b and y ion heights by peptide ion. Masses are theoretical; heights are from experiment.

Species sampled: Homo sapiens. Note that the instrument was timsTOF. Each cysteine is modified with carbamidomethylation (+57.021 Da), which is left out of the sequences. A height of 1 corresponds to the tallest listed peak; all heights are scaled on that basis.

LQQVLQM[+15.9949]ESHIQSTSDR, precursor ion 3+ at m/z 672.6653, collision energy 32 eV
774.360	1.00 y13++
717.818	0.69 y12++
472.233	0.52 y8++
693.316	0.51 y6
887.923	0.51 y15++
582.361	0.49 b5
478.226	0.47 y4
469.277	0.44 b4
943.459	0.37 y8
653.788	0.35 y11++
565.258	0.33 y5
951.952	0.28 y16++
370.208	0.25 b3
823.894	0.24 y14++
710.420	0.23 b6
806.400	0.13 y7
1030.491	0.11 y9
580.271	0.04 y10++

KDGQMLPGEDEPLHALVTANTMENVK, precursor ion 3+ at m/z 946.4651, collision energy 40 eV
560.250	1.00 b5
866.422	0.73 b16++
819.438	0.66 y15++
774.362	0.60 b14++
883.959	0.58 y16++
714.369	0.56 y13++
1219.635	0.56 y11
1083.031	0.53 y20++
809.880	0.51 b15++
721.355	0.51 y6
1346.141	0.45 b25++
1296.607	0.43 b24++
1007.483	0.42 y9
1109.544	0.39 b21++
1059.020	0.38 b20++
1290.672	0.36 y12
673.334	0.33 b6
915.956	0.33 b17++
429.209	0.31 b4
1106.551	0.26 y10
1139.573	0.12 y21++
1071.478	0.06 b10

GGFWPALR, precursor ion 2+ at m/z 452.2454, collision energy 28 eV
456.293	1.00 y4
642.372	0.77 y5
448.198	0.53 b4
359.240	0.43 y3
789.441	0.40 y6

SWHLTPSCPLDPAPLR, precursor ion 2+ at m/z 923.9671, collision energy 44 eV
411.178	1.00 b3
878.509	0.60 y8
625.309	0.55 b5
1436.757	0.50 y13
668.373	0.45 y6
524.262	0.42 b4
969.425	0.36 b8
288.203	0.35 y2
1125.572	0.33 y10
553.346	0.31 y5
809.394	0.31 b7
1222.625	0.31 y11
1038.540	0.19 y9

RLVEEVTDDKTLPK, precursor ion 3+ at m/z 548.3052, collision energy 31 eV
627.346	1.00 b5
643.833	0.61 b11++
244.166	0.53 y2
408.727	0.52 y7++
586.392	0.43 y5
459.251	0.40 y8++
700.375	0.40 b12++
726.414	0.39 b6
369.261	0.38 b3
1185.611	0.37 b10
414.235	0.35 b7++
942.489	0.33 b8
314.177	0.32 b5++
458.297	0.30 y4
1057.516	0.30 b9
748.901	0.22 b13++
917.494	0.22 y8
816.446	0.21 y7
687.362	0.19 y12++
1016.562	0.19 y9
498.303	0.18 b4
508.785	0.14 y9++
701.419	0.12 y6
827.462	0.05 b7

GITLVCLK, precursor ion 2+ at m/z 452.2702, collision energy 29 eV
519.296	1.00 y4
733.428	1.00 y6
420.228	0.84 y3
632.380	0.67 y5
260.197	0.62 y2
272.160	0.48 b3

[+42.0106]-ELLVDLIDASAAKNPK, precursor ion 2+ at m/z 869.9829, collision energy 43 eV
1127.642	1.00 y11
398.229	0.76 b3
358.208	0.70 y3
953.519	0.70 b8
725.408	0.67 b6
1242.669	0.62 y12
1253.662	0.48 b12
612.324	0.45 b5
1495.800	0.45 b14
1014.558	0.31 y10
901.474	0.26 y9

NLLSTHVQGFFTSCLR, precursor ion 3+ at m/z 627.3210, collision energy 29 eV
726.856	1.00 y12++
770.372	0.84 y13++
783.382	0.76 y6
826.914	0.76 y14++
465.729	0.74 y7++
341.218	0.72 b3
636.313	0.68 y5
950.505	0.67 b9
1244.642	0.59 b11
676.332	0.57 y11++
448.234	0.47 y3
1115.530	0.47 y9
987.472	0.42 y8
765.425	0.34 b7
392.195	0.32 y6++
535.266	0.22 y4

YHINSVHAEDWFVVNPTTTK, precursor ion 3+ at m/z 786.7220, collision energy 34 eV
583.765	1.00 b10++
461.730	0.55 b8++
547.309	0.43 y5
526.251	0.40 b9++
301.130	0.39 b2
676.805	0.39 b11++
754.375	0.38 y13++
1029.518	0.36 y18++
661.352	0.30 y6
414.214	0.29 b3
859.488	0.25 y8
799.873	0.25 b13++
750.339	0.23 b12++
1166.522	0.22 b10
972.976	0.19 y17++
760.420	0.18 y7
1106.526	0.13 b19++
922.453	0.11 b8
849.407	0.10 b14++
1006.557	0.10 y9
906.429	0.09 b15++
714.357	0.05 b6

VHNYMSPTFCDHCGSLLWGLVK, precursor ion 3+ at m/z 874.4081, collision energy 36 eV
715.450	1.00 y6
972.588	0.92 y9
1193.045	0.92 y20++
1136.023	0.88 y19++
645.281	0.74 b5
945.456	0.74 y16++
416.287	0.63 y4
351.178	0.61 b3
566.813	0.59 y10++
635.342	0.57 y11++
1103.469	0.57 b18++
1131.979	0.55 b19++
988.971	0.53 y17++
1054.492	0.50 y18++
745.303	0.49 b12++
732.313	0.44 b6
1384.704	0.43 y12
602.366	0.37 y5
1077.482	0.37 b9
1010.429	0.32 b17++
514.241	0.15 b4
828.534	0.07 y7
1132.618	0.07 y10

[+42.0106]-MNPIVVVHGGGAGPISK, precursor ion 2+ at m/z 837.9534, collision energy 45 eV
498.238	1.00 b4
696.375	0.73 b6
979.532	0.67 y11
385.154	0.60 b3
288.101	0.57 b2
234.145	0.54 y2
597.307	0.44 b5
1078.600	0.41 y12
1046.545	0.34 b10
1177.669	0.34 y13
743.405	0.33 y9
444.282	0.31 y4
932.502	0.31 b8
1441.762	0.28 b15
795.443	0.27 b7
501.303	0.27 y5
1174.604	0.22 b12
686.383	0.15 y8
880.464	0.07 y10

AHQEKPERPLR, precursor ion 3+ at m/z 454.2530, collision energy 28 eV
576.828	1.00 y9++
448.277	0.89 y7++
384.230	0.62 y6++
767.452	0.42 y6
209.103	0.40 b2
691.352	0.33 b6
541.357	0.30 y4
337.162	0.26 b3
670.399	0.26 y5
645.357	0.26 y10++
385.256	0.25 y3
512.799	0.21 y8++
593.820	0.20 b10++